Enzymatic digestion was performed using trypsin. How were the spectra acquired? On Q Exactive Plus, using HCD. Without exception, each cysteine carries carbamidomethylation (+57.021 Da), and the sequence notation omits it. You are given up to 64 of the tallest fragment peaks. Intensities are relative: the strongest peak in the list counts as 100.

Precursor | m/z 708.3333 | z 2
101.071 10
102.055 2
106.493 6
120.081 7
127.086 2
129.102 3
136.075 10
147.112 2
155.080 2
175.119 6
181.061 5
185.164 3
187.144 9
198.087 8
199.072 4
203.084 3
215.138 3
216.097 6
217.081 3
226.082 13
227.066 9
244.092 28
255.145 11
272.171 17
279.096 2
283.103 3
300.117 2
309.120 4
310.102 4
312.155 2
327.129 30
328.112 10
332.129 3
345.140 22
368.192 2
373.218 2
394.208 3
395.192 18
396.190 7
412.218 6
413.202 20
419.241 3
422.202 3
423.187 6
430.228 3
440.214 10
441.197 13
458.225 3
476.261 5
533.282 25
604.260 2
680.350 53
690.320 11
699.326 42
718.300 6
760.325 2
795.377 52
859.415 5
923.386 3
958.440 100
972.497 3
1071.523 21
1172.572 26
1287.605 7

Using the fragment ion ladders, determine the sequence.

The neutral mass calculated from the precursor m/z 708.3333 and charge 2+ is 1414.652 Da.

The y series is read from the C-terminus and starts from water plus a proton (19.018):
y1 175.119: +156.101 = R
y2 272.171: +97.052 = P
y3 419.241: +147.070 = F
y4 476.261: +57.020 = G
y5 533.282: +57.021 = G
y6 680.350: +147.068 = F
y7 795.377: +115.027 = D
y8 958.440: +163.063 = Y
y9 1071.523: +113.083 = L/I
y10 1172.572: +101.049 = T
y11 1287.605: +115.033 = D
From the final y ion to the full peptide (MH+): 128.05 = Q

The b series goes from the N-terminus, and its starting value is a proton (1.007):
b2 244.092: +243.085 = maybe D + Q, or E + N, or G + W; order not shown
b3 345.140: +101.048 = T
b4 458.225: +113.085 = L/I

The peptide matched here is QDTIYDFGGFPR; its mass is calculated as 1414.652 Da. Caveat: nothing in these steps tells L from I.

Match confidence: 99%
What each peak is:
y8	958.440
y6	680.350
y7	795.377
precursor-18^2	699.326
b3-18	327.129
b2	244.092
y10	1172.572
y5	533.282
b3	345.140
y9	1071.523
y2	272.171
b2-18	226.082
b4-17	441.197
y2-17	255.145
b3-17	328.112
a1	101.071
Y immonium	136.075
b4-18	440.214
int TI-28	187.144
b2-17	227.066
y11	1287.605
F immonium	120.081
a2	216.097
b6-18	718.300
y1	175.119
y4	476.261
int DT-18	199.072
int TI	215.138
int DT	217.081
y3	419.241
b4	458.225
a4	430.228
int YD	279.096
b5-17	604.260